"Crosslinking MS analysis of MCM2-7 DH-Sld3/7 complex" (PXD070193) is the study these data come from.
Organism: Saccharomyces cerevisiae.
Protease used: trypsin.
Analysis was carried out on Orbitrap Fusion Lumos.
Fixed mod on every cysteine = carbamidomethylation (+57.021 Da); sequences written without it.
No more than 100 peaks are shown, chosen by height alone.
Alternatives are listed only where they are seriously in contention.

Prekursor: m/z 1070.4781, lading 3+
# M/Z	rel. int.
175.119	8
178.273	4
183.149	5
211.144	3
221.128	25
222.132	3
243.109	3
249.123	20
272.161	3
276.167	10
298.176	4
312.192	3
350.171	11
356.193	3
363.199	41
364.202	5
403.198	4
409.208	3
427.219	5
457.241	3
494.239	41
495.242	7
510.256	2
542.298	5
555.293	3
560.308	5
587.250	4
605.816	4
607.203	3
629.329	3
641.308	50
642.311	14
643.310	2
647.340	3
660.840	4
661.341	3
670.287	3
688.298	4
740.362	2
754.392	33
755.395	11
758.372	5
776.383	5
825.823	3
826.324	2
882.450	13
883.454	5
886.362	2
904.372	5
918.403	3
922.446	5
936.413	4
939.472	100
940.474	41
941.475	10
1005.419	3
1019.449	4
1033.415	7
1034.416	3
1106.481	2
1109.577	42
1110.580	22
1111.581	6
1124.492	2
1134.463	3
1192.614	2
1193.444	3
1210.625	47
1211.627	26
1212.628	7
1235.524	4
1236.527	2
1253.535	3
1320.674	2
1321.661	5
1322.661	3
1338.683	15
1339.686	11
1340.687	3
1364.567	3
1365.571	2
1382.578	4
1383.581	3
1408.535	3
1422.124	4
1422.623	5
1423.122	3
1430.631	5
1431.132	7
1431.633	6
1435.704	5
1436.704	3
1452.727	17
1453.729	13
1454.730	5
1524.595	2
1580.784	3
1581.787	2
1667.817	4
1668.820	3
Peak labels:
175.119	y1
183.149	int(PL-CO)
211.144	int(PL)
221.128	a2
222.132	a2 isotope
243.109	int(QN)
249.123	b2
272.161	int(TK(ac))
276.167	y2
298.176	int(PLS)
312.192	int(TPL)
350.171	b3
356.193	int(K(ac)GQ)
363.199	y3
364.202	y3 isotope
427.219	int(PLSE)
457.241	int(QTK(ac)G)
494.239	y4
495.242	y4 isotope
542.298	b5-H2O
555.293	y9(2+)
560.308	b5
587.250	int(PLSEC)
605.816	y10(2+)
629.329	b6-H2O
641.308	y5
642.311	y5 isotope
643.310	y5 2nd isotope
647.340	b6
660.840	y11-H2O(2+)
661.341	y11-H2O(2+) isotope
688.298	int(PLSECT)
754.392	y6
755.395	y6 isotope
758.372	b7-H2O
776.383	b7
882.450	y7
883.454	y7 isotope
918.403	b8-H2O
922.446	y8-NH3
936.413	b8
939.472	y8
940.474	y8 isotope
941.475	y8 2nd isotope
1019.449	b9-H2O
1106.481	b10-H2O
1109.577	y9
1110.580	y9 isotope
1111.581	y9 2nd isotope
1124.492	b10
1192.614	y10-H2O
1210.625	y10
1211.627	y10 isotope
1212.628	y10 2nd isotope
1235.524	b11-H2O
1236.527	b11-H2O isotope
1253.535	b11
1320.674	y11-H2O
1321.661	y11-NH3
1322.661	y11-NH3 isotope
1338.683	y11
1339.686	y11 isotope
1340.687	y11 2nd isotope
1364.567	b12-H2O
1365.571	b12-H2O isotope
1382.578	b12
1383.581	b12 isotope
1422.124	y24-NH3(2+)
1422.623	y24-NH3(2+) isotope
1423.122	y24-NH3(2+) 2nd isotope
1430.631	y24(2+)
1431.132	y24(2+) isotope
1431.633	y24(2+) 2nd isotope
1435.704	y12-NH3
1436.704	y12-NH3 isotope
1452.727	y12
1453.729	y12 isotope
1454.730	y12 2nd isotope
1524.595	b13-H2O
1580.784	y13
1581.787	y13 isotope
1667.817	y14
1668.820	y14 isotope
Proposed sequence: TFTPLSECTSEECSQNQTK(ac)GQLFMSTR
How sure: 90%
Chemical formula: C132H209N37O50S3 | Calculated mass: 3208.4111 Da | Bond coverage: 23 of 26 | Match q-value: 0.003 | Order not fixed by the main ion series: T1-F2, P4-L5, T9-S10